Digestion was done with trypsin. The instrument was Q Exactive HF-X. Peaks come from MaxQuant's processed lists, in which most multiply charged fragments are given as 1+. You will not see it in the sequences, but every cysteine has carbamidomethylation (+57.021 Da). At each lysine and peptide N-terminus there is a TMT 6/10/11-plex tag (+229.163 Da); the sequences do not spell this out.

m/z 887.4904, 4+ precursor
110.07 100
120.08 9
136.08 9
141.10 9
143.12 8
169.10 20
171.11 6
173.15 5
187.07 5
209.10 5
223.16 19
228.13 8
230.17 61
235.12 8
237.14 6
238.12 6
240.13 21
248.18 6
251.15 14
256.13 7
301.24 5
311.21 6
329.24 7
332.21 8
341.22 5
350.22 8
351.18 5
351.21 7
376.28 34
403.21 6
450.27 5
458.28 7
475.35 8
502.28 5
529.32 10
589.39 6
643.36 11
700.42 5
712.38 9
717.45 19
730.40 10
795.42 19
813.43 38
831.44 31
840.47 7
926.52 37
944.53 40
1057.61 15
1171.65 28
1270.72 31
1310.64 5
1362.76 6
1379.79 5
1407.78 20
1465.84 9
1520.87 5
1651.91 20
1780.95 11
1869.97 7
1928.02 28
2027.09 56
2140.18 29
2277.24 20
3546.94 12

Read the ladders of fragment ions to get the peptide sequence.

Precursor: m/z 887.4904; charge: 4+; neutral mass: 3545.932 Da.

Series: y; read from: C-terminus; start: water plus a proton (19.018):
y1 376.28: +357.26 = K(+229.16)
y2 475.35: +99.07 = V
y3 589.39: +114.04 = N
y4 717.45: +128.06 = Q
y ion 1465.84: +748.39 = an unread stretch
y ion 1651.91: +186.07 = a gap, perhaps W, or A + D, or E + G
y ion 1780.95: +129.04 = E
y ion 1928.02: +147.07 = F
y ion 2027.09: +99.07 = V
y ion 2140.18: +113.09 = L/I
y ion 2277.24: +137.06 = H
What is left from the last y ion to MH+: 1269.70 = an unread stretch

For the b series, read from the N-terminus and start from a proton (1.007):
b1 329.24: +328.23 = V with the terminal +229.16
b2 458.28: +129.04 = E
b3 529.32: +71.04 = A
b4 643.36: +114.04 = N
b5 730.40: +87.04 = S
b6 831.44: +101.04 = T
b7 944.53: +113.09 = L/I
b8 1057.61: +113.08 = L/I
b9 1171.65: +114.04 = N
b10 1270.72: +99.07 = V
b11 1407.78: +137.06 = H
b12 1520.87: +113.09 = L/I

Result: VEANSTLLNVHLVFE<gap 186.07><gap 748.39>QNVK, incomplete where a mass is shown. L is written for L/I.

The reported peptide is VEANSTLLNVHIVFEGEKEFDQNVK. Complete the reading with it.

186.07 Da is GE, whose residues add up to 186.064.
748.39 Da is K[TMT6plex]EFD, whose residues add up to 748.396.
Peptide mass: 3545.934 Da (calculated).

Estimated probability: 99%
Explained peaks: imm. H (110.07); imm. F (120.08); int. EG (187.07); int. HI-28 (223.16); int. LN (228.13); intact tag (230.17); int. VH (237.14); int. HI (251.15); a1 (301.24); b1 (329.24); int. LLN (341.22); int. VHI (350.22); int. NVH (351.18); y1 (376.28); b2 (458.28); y2 (475.35); b3 (529.32); y3 (589.39); b4 (643.36); y4-17 (700.42); b5-18 (712.38); y4 (717.45); b5 (730.40); b6-18 (813.43); b6 (831.44); b7-18 (926.52); b7 (944.53); b8 (1057.61); b9 (1171.65); b10 (1270.72); a11 (1379.79); b11 (1407.78); y8 (1465.84); b12 (1520.87); y10 (1651.91); y11 (1780.95); y12 (1928.02); y13 (2027.09); y14 (2140.18); y15 (2277.24); parent (3546.94)